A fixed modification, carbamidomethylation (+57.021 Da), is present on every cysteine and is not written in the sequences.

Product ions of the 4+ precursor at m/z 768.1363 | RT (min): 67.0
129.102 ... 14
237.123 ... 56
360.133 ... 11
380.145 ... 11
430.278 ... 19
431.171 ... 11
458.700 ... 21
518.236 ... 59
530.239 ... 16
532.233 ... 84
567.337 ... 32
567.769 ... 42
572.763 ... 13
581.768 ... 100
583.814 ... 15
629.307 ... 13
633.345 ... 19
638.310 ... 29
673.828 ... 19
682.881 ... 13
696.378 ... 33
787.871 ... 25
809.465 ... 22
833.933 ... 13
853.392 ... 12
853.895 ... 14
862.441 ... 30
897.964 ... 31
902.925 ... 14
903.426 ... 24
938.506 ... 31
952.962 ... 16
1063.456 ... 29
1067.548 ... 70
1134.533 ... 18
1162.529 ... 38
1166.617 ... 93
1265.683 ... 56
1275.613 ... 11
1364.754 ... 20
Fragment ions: 430.278 [y4]; 567.337 [y5]; 696.378 [y6]; 809.465 [y7]; 938.506 [y8]; 1067.548 [y9]; 1166.617 [y10]; 583.814 [y10++]; 1265.683 [y11]; 633.345 [y11++]; 1364.754 [y12]; 682.881 [y12++]; 833.933 [y16++]; 862.441 [y17++]; 897.964 [y18++]; 380.145 [b3]; 458.700 [b8++]; 1063.456 [b9]; 532.233 [b9++]; 1162.529 [b10]; 581.768 [b10++]; 1275.613 [b11]; 638.310 [b11++]; 673.828 [b12++]; 787.871 [b16++]; 853.392 [b17++]; 902.925 [b18++]; 572.763 [b10-H2O++]; 629.307 [b11-H2O++]; 237.123 [a2]; 1134.533 [a10]; 853.895 [b17++ isotope]; 903.426 [b18++ isotope]
Possible peptides:
* TYDAHRDGFVIAGGGGMVVVEELEHALAR 99%
Mods: none
Monoisotopic mass: 3068.5138 Da
Precursor error: +0.7 ppm
Backbone bonds with an ion: 17 of 28
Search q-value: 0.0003
Source protein: 3-oxoacyl-[acyl-carrier-protein] synthase 1 (fabB, P0A953)
Protein's organism: Escherichia coli
Measured neutral mass: 3068.516 Da
Stretches of unproven order: T1-D3, A4-G8, A26-R29

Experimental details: Sample organism: Escherichia coli. E. coli K-12 lysate SEC-fractionated, crosslinked with DSS, pooled, reduced/alkylated, LysC/trypsin digested, SCX and hSAX fractionated; nano-RP C18 50 cm LC, Q Exactive HF (or Fusion Lumos), top10 stepped-HCD, precursors z=3-6. Sample details: material: Fanconi anaemia monoubiquitin ligase complex; extract: SCX fractionation; fraction: SCX 25 to 28. The proteins underwent trypsin digestion.